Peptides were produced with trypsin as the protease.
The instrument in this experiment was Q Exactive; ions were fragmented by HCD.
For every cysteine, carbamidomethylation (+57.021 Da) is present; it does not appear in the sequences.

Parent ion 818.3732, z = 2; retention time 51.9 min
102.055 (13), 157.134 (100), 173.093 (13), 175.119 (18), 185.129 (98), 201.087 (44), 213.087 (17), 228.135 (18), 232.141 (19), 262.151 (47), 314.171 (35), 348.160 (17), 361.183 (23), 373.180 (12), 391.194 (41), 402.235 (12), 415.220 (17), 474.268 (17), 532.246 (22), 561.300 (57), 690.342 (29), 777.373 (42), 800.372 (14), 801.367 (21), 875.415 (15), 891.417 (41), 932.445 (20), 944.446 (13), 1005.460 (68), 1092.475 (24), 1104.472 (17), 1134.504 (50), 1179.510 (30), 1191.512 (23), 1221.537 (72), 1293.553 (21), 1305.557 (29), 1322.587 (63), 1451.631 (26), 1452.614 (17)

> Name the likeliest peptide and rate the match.
ALETSENNSEGLESR - 99%

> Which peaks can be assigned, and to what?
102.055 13 E immonium
157.134 100 a2
173.093 13 unassigned
175.119 18 y1
185.129 98 b2
201.087 44 unassigned
213.087 17 unassigned
228.135 18 unassigned
232.141 19 unassigned
262.151 47 y2
314.171 35 b3
348.160 17 unassigned
361.183 23 unassigned
373.180 12 y3-H2O
391.194 41 y3
402.235 12 unassigned
415.220 17 b4
474.268 17 unassigned
532.246 22 unassigned
561.300 57 y5
690.342 29 y6
777.373 42 y7
800.372 14 unassigned
801.367 21 unassigned
875.415 15 unassigned
891.417 41 y8
932.445 20 unassigned
944.446 13 unassigned
1005.460 68 y9
1092.475 24 unassigned
1104.472 17 unassigned
1134.504 50 y10
1179.510 30 unassigned
1191.512 23 unassigned
1221.537 72 y11
1293.553 21 unassigned
1305.557 29 y12-NH3
1322.587 63 y12
1451.631 26 y13
1452.614 17 unassigned

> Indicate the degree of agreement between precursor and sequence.
With a calculated m/z of 818.3765, the error comes to -4.0 ppm.

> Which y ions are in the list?
y1, y2, y3, y5, y6, y7, y8, y9, y10, y11, y12 and y13.

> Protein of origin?
Cytoskeleton associated protein 4 (A0A8V0YFA7, Gallus gallus), residues 222 to 236.